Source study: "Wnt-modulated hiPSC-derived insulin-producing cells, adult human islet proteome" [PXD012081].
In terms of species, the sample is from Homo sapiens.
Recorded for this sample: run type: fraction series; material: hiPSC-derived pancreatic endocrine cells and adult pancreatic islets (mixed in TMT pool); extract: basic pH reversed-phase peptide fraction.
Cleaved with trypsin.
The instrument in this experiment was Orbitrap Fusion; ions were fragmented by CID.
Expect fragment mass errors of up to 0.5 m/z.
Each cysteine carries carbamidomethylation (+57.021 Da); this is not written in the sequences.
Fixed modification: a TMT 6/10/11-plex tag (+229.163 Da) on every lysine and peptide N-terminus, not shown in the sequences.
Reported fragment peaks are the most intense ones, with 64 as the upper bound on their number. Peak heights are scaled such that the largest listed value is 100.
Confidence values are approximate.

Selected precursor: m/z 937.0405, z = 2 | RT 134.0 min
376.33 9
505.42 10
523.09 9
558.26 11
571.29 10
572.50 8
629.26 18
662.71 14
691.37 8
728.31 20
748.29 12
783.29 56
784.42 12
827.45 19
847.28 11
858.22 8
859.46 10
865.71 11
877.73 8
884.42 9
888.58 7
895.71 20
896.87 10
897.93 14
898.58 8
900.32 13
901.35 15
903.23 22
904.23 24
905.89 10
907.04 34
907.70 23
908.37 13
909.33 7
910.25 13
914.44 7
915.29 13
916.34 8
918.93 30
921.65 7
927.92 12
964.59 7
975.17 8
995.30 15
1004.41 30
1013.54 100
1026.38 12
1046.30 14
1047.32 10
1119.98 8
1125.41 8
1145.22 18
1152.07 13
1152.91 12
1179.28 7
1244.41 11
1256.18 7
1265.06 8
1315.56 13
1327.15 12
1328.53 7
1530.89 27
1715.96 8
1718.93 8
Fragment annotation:
1530.89 y(15)
728.31 b(5)
827.45 b(6)
629.26 b(4)
1046.30 y(10)
1315.56 y(13)
927.92 p-H2O++
748.29 y(7)
1026.38 b(8)
847.28 y(8)
558.26 b(3)
1244.41 y(12)
1047.32 y(10) isotope
898.58 b(7)
975.17 y(9)
1125.41 b(9)
Matches:
- ISQAVVAQVTGISQSR (99%)
Modified residues: only the fixed ones
Formula: C77[13C]4H142N23[15N]O26
Theoretical neutral mass: 1872.0632 Da
Explained intensity: 23%
Bond coverage: 8 of 15
Species: Homo sapiens
Measured neutral mass: 1872.066 Da
Residues the ladder does not order: S2-Q3, T10-R16